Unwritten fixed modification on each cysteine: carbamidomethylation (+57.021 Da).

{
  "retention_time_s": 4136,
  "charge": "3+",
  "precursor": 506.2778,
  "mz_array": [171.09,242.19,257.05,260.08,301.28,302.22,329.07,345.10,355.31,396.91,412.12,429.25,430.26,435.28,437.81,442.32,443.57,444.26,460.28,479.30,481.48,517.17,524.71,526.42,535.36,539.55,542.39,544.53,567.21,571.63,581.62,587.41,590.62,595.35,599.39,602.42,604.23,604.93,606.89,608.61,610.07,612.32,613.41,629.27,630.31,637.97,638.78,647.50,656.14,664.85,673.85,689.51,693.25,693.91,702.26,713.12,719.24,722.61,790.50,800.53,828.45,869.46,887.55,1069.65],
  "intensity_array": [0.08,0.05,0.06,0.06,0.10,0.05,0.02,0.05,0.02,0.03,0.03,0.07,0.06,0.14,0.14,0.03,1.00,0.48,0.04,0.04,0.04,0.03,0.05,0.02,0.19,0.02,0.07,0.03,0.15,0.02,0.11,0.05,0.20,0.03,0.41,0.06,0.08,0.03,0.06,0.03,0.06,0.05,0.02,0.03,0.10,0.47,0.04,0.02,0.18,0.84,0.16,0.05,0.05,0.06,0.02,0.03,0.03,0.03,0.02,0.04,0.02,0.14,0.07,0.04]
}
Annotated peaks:
301.28	y3
429.25	y4
542.39	y5
689.51	y6
790.50	y7
887.55	y8
444.26	y8 2+
544.53	y10 2+
673.85	y12 2+
171.09	b2
630.31	b6
828.45	b8
869.46	y8-H2O
435.28	y8-H2O 2+
1069.65	y10-H2O
535.36	y10-H2O 2+
599.39	y11-H2O 2+
664.85	y12-H2O 2+
612.32	b6-H2O
Assignment: GLMQSLPTFIQGPK, 99%
Molecular formula: C69H113N17O19S | Mass error: -0.2 ppm | Share of listed intensity explained: 45% | Bond coverage: 8 of 13 | Stretches of unproven order: G1-L2, M3-Q4, S5-L6, G12-K14

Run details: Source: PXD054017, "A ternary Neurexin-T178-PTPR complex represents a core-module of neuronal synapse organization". The study's record names Mus musculus and Rattus norvegicus. Sample details: material: brain membrane fraction; treatment: affinity purification with anti-XKR6; method: Orbitrap Elite, CID top10. The peptides come from proteins digested with trypsin. Fragment m/z values are accurate only to about 0.5.